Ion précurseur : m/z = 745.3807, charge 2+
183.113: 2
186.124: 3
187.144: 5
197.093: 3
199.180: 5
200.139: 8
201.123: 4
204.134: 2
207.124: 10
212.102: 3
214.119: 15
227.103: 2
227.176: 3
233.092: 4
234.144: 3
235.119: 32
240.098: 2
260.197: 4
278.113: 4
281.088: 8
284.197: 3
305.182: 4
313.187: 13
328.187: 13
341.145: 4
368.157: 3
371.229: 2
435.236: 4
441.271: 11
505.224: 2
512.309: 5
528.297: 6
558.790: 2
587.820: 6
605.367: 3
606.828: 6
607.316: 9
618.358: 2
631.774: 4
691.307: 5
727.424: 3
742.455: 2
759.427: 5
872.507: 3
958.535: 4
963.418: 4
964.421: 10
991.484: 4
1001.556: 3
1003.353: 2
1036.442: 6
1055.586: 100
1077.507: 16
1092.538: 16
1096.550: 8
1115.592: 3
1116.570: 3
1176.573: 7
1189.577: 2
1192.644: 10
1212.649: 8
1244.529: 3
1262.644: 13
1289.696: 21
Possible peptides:
1) YNPNEIEQIEIK (90%)
Modified residues: none
Formula: C66H104N16O23
Calculated monoisotopic mass: 1488.7460 Da
Precursor mass error: +0.6 ppm
Matched intensity: 8%
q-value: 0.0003
Protein's organism: Saccharomyces cerevisiae
Measured neutral mass: 1488.747 Da
Annotated peaks: 1212.649 = y10 | 606.828 = y10++ | 759.427 = y6 | 260.197 = y2 | 278.113 = b2 | 1115.592 = y9 | 872.507 = y7 | 1001.556 = y8 | 371.229 = y3-H2O

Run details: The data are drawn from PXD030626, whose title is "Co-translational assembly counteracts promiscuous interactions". The specimen is from Saccharomyces cerevisiae. The protein sample was treated with trypsin for digestion. Acquisition was done on Orbitrap Fusion Lumos. Charge deconvolution was applied to those fragments whose charge was readable.